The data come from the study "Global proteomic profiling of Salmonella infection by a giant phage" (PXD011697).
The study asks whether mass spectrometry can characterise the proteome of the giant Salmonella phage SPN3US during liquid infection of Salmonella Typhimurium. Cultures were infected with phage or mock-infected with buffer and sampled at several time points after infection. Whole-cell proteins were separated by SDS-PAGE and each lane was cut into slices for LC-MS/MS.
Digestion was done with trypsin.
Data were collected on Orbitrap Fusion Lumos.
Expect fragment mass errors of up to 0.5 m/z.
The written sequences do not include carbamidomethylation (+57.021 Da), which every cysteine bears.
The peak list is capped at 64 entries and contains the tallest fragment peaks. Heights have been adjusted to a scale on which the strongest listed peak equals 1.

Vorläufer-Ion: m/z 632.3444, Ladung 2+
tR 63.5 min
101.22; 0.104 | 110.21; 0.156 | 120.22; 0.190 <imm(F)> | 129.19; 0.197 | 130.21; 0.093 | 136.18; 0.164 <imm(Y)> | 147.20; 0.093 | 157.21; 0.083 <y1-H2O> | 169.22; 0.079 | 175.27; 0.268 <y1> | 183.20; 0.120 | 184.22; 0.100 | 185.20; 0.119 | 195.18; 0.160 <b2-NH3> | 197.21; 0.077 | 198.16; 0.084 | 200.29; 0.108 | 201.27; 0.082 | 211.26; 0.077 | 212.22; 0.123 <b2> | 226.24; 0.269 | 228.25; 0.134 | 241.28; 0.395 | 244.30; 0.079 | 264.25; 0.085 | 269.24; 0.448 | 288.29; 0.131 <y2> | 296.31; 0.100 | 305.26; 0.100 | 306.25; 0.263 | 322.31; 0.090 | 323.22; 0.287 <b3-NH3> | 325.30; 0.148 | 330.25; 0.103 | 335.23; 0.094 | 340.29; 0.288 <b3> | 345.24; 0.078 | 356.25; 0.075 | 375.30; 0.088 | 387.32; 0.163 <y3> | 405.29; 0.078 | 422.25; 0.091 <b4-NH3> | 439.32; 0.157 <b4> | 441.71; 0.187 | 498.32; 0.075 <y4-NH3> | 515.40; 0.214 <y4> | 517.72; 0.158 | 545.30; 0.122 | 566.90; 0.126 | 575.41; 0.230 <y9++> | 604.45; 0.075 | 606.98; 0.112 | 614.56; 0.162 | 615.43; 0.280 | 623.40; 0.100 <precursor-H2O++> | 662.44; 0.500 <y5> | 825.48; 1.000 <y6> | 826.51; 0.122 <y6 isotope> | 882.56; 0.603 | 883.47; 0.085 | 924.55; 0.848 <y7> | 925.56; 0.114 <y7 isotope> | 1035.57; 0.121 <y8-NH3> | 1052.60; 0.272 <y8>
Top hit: NPQVYFQVLR [0.99]
Molecular formula: C59H90N16O15 | Precursor error: -2.3 ppm | Intensity explained: 49% | Bond coverage: 9 of 9 | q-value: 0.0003 | Precursor neutral mass: 1262.674 Da | Residues the ladder does not order: none